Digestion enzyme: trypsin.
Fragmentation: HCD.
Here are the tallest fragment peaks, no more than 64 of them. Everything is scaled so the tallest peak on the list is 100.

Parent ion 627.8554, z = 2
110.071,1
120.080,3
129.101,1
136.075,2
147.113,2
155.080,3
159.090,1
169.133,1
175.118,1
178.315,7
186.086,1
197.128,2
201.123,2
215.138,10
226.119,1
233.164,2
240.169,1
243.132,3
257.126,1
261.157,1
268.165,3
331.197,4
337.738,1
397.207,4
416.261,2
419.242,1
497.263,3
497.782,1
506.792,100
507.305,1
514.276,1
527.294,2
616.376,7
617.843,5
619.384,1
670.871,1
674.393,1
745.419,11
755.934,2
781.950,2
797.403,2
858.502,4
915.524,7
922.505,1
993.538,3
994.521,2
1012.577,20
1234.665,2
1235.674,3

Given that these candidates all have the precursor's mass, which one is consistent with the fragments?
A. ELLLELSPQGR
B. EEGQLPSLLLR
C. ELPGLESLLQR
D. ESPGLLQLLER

Best fit: C
Looking at matched b and y ions, we get 4 for A, 1 for B, 10 for C and 1 for D.

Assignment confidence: secure
Ions assigned:
m/z 155.080: PG internal
m/z 175.118: y1
m/z 201.123: SL internal
m/z 215.138: a2
m/z 243.132: b2
m/z 268.165: LPG internal
m/z 397.207: b4
m/z 416.261: y3
m/z 497.782: y9-H2O++
m/z 506.792: y9++
m/z 616.376: y5
m/z 745.419: y6
m/z 858.502: y7
m/z 915.524: y8
m/z 1012.577: y9